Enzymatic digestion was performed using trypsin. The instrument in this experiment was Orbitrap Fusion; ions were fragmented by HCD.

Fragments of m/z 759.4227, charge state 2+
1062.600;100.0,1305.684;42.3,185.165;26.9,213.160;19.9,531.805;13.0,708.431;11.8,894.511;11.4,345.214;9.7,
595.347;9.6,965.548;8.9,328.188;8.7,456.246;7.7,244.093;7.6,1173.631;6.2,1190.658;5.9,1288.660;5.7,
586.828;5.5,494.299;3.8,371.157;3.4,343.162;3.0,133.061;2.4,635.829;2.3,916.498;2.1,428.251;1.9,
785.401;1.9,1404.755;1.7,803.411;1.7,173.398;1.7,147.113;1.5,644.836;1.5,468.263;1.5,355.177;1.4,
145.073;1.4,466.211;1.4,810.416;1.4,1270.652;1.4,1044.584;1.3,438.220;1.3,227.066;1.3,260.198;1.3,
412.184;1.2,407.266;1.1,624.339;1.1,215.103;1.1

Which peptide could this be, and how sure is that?
LVDQPAWITSFLK
Probability: 0.99
Not ruled out: n/a

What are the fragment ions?
147.113	y1
185.165	a2
213.160	b2
215.103	int(VD)
244.093	int(DQ)
260.198	y2
328.188	b3
343.162	int(VDQ)
355.177	int(PAW)
407.266	y3
412.184	int(DQPA)
428.251	a4
456.246	b4
468.263	int(PAWI)
494.299	y4
531.805	y9²⁺
586.828	y10-H2O²⁺
595.347	y5
624.339	b6
644.836	y11-NH3²⁺
708.431	y6
810.416	b7
894.511	y7
965.548	y8
1044.584	y9-H2O
1062.600	y9
1173.631	y10-NH3
1190.658	y10
1288.660	y11-NH3
1305.684	y11
1404.755	y12